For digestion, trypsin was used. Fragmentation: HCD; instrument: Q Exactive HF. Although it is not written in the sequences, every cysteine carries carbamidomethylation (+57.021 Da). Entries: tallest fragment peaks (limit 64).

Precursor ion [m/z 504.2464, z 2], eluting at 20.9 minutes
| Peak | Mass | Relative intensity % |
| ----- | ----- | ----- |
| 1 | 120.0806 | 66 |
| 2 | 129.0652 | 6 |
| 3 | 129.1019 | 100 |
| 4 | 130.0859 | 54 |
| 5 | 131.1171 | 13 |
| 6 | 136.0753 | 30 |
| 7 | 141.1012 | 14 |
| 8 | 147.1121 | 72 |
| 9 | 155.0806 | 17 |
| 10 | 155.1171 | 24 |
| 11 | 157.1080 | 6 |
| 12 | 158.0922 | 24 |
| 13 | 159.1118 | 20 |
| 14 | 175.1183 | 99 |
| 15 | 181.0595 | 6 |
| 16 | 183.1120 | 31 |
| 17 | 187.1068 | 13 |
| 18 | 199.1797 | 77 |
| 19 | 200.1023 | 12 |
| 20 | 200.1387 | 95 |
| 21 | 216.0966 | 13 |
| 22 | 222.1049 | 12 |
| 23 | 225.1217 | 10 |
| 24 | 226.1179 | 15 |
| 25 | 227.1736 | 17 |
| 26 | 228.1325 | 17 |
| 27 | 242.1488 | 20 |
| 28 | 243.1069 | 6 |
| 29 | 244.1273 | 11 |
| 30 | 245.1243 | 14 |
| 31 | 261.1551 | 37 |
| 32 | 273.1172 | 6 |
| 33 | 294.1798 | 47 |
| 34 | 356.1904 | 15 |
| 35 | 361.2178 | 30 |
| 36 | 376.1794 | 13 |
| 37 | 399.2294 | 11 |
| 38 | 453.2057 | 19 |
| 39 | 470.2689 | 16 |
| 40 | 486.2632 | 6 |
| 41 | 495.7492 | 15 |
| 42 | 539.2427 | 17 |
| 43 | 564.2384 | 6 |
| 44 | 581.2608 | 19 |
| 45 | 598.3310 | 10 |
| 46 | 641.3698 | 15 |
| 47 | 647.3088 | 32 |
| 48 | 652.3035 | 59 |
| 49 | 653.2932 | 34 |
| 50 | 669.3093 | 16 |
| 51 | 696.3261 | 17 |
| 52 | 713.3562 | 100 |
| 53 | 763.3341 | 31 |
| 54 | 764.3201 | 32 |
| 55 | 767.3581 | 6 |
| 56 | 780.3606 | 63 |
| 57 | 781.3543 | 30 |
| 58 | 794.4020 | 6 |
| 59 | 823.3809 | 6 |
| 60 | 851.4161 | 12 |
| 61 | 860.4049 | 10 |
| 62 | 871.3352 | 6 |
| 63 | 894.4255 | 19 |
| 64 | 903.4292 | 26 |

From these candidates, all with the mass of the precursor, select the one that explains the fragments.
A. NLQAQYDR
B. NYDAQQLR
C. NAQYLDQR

Best fit: A
Matched fragment ions of the b and y series: 7 for A, 1 for B and 1 for C.

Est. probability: 0.99
Explained peaks: 136.0753 (imm(Y)), 157.1080 (y1-H2O), 158.0922 (y1-NH3), 175.1183 (y1), 200.1387 (a2), 228.1325 (b2), 273.1172 (y2-NH3), 356.1904 (b3), 453.2057 (y3), 564.2384 (y4-NH3), 581.2608 (y4), 652.3035 (y5), 763.3341 (y6-NH3), 780.3606 (y6)